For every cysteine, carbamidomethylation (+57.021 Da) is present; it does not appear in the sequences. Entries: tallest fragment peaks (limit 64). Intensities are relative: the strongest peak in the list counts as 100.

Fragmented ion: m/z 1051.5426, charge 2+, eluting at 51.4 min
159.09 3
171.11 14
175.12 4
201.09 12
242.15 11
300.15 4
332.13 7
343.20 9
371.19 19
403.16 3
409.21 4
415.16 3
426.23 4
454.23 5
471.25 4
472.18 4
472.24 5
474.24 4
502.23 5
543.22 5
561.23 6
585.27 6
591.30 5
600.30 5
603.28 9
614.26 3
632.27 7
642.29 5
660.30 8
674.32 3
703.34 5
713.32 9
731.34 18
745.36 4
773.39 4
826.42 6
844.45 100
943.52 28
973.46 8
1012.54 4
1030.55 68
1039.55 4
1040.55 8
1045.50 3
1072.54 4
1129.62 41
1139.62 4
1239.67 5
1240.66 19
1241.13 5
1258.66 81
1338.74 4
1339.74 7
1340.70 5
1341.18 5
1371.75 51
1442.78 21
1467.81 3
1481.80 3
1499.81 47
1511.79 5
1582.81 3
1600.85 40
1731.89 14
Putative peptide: AVAEMTGAIEVSVPRPVSSTT
Est. probability: 99%
Theoretical neutral mass: 2101.0725 Da; Precursor mass error: -0.9 ppm; Matched intensity: 85%; Cleavages seen: 13 of 20; Protein match: DNA-binding protein (FRAAL5502, Q0REH5); Location: 256-276; Order not shown by the fragments: A1-V2, P14-R15, P16-T21
Annotation:
159.09 3 none
171.11 14 b2
175.12 4 none
201.09 12 internal-AE
242.15 11 b3
300.15 4 internal-VAE
332.13 7 internal-AEM
343.20 9 a4
371.19 19 b4
403.16 3 none
409.21 4 none
415.16 3 none
426.23 4 none
454.23 5 none
471.25 4 none
472.18 4 none
472.24 5 internal-PVSST
474.24 4 a5
502.23 5 b5
543.22 5 none
561.23 6 none
585.27 6 b6-H2O
591.30 5 y6
600.30 5 none
603.28 9 b6
614.26 3 none
632.27 7 none
642.29 5 b7-H2O
660.30 8 b7
674.32 3 none
703.34 5 a8
713.32 9 b8-H2O
731.34 18 b8
745.36 4 none
773.39 4 none
826.42 6 b9-H2O
844.45 100 y8
943.52 28 y9
973.46 8 b10
1012.54 4 y10-H2O
1030.55 68 y10
1039.55 4 none
1040.55 8 none
1045.50 3 none
1072.54 4 b11
1129.62 41 y11
1139.62 4 none
1239.67 5 none
1240.66 19 y12-H2O
1241.13 5 none
1258.66 81 y12
1338.74 4 none
1339.74 7 none
1340.70 5 none
1341.18 5 none
1371.75 51 y13
1442.78 21 y14
1467.81 3 none
1481.80 3 y15-H2O
1499.81 47 y15
1511.79 5 b15
1582.81 3 none
1600.85 40 y16
1731.89 14 y17

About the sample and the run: Sample organism: Frankia alni ACN14a. Sample details: strain: ACN14a. Protease for the digest: trypsin. Mass spectrometer: Q Exactive.